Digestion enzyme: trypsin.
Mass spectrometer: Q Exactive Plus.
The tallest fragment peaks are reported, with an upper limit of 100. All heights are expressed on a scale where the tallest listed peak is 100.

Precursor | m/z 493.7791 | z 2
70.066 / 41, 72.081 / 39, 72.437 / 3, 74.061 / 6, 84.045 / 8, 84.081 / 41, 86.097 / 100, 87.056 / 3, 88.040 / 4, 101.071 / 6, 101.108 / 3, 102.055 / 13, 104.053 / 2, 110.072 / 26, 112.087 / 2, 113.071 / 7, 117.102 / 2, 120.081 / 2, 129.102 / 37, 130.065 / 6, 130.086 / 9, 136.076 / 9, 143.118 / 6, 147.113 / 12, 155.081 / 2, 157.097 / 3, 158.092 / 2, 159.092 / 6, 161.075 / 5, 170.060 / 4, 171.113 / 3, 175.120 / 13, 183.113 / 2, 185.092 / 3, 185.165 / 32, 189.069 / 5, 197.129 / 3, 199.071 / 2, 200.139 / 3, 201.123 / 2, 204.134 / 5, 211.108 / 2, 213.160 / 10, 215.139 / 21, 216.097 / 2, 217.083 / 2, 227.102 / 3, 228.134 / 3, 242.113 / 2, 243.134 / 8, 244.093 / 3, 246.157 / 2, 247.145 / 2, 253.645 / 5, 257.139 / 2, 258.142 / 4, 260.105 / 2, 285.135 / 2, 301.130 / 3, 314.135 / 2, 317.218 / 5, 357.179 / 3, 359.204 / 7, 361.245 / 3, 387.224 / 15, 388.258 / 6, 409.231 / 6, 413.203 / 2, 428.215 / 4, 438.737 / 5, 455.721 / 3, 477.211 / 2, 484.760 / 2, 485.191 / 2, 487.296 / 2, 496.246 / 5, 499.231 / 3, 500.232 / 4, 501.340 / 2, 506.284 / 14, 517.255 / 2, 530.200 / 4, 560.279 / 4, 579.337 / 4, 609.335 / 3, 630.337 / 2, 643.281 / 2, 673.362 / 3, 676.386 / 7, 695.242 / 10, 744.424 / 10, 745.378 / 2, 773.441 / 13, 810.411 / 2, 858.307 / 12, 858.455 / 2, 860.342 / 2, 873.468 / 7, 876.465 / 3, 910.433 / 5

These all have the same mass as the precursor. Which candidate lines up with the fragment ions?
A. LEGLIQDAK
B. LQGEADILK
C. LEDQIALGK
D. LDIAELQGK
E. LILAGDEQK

Select C (LEDQIALGK).

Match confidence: almost certain
Peak labels: 84.045 [imm E-H2O] | 84.081 [imm K-NH3] | 86.097 [imm L/I] | 88.040 [imm D] | 101.071 [imm Q] | 101.108 [imm K] | 102.055 [imm E] | 129.102 [y1-H2O] | 130.086 [y1-NH3] | 147.113 [y1] | 204.134 [y2] | 215.139 [a2] | 243.134 [b2] | 317.218 [y3] | 357.179 [int DQI] | 388.258 [y4] | 428.215 [int DQIA] | 501.340 [y5] | 744.424 [y7] | 873.468 [y8]